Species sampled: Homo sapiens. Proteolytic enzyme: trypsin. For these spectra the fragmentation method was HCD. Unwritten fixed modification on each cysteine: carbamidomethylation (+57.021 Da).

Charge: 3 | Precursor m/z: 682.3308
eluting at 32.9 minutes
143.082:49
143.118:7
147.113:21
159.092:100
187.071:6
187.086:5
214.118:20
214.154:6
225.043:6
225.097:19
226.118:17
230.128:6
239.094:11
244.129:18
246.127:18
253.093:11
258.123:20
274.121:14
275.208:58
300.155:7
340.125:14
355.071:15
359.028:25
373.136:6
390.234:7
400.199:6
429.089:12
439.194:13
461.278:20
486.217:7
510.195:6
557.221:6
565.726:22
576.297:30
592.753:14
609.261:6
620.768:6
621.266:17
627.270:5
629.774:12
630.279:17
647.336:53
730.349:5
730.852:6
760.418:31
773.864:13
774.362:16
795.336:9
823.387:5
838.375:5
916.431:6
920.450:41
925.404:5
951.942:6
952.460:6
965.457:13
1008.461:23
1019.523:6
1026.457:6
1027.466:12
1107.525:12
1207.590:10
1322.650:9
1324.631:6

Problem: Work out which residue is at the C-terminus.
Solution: Lysine, symbol K.

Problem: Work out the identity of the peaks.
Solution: y1 +K (147.11) | y2 +K (275.21) | y3 +D (390.23) | y4 +A (461.28) | y5 +D (576.30) | y6 +A (647.34) | y7 +L (760.42) | y8 +C (920.45) | y9 +V (1019.52) | y11 +ST (1207.59) | y12 +D (1322.65) | y13++ +H (730.35) | y14++ +S (773.86) | y15++ +V (823.39) | y16++ +W (916.43) | y17++ +A (951.94) | b1 +[Carbamyl]-V (143.08) | b2 +A (214.12) | b3 +W (400.20) | b7 (838.38) | b8 +S (925.40) | b9 +T (1026.46) | b9-H2O (1008.46) | b10-H2O (1107.53) | internal-AD (187.07) | internal-SH (225.10) | internal-AW-CO (230.13) | internal-DK (244.13) | internal-CL-CO (246.13) | internal-HD (253.09) | internal-AW (258.12) | internal-CL (274.12) | internal-LAD (300.16) | internal-SHD (340.13) | internal-ADAD (373.14) | internal-VSHD (439.19) | imm W (159.09) | y13++ iso1 (730.85) | y14++ iso1 (774.36)

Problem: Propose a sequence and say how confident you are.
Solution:
1) [Carbamyl]-VAWVSHDSTVCLADADKK 0.99

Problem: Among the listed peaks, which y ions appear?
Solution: y1, y2, y3, y4, y5, y6, y7, y8, y9, y11, y12, y13, y14, y15, y16 and y17.